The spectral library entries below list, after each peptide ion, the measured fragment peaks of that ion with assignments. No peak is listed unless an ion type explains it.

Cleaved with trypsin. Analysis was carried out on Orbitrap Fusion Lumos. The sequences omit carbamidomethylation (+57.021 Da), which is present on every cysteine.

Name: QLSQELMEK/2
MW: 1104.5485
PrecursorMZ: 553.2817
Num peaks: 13
101.071 9 a1
104.053 100 imm(M)
129.102 14 y1-18
130.086 14 y1-17
147.113 32 y1
242.150 11 b2
258.144 38 y2-18
276.155 42 y2
440.212 8 b4-17
457.240 59 b4
568.278 10 b5-18
586.287 17 b5
699.371 11 b6
Confidence: probable

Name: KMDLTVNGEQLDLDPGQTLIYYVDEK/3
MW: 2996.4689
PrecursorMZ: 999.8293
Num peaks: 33
101.071 14 imm(Q)
129.102 23 y1-18
136.076 12 imm(Y)
147.112 15 y1
201.123 15 int(TV)
229.117 14 int(DL)
258.144 25 y2-18
276.154 38 y2
283.139 59 int(PGQ)
375.168 14 b3
384.188 24 int(PGQT)
391.182 46 y3
488.253 16 b4
490.253 36 y4
497.272 29 int(PGQTL)
571.293 14 b5-18
589.299 18 b5
610.355 20 int(PGQTLI)
653.312 59 y5
688.373 35 b6
785.390 14 b7-17
802.412 23 b7
816.378 100 y6
859.425 12 b8
929.459 62 y7
988.472 31 b9
1042.540 33 y8
1116.531 37 b10
1143.591 43 y9
1328.661 21 y11
1344.633 26 b12
1425.727 87 y12
1572.755 36 b14
Confidence: confident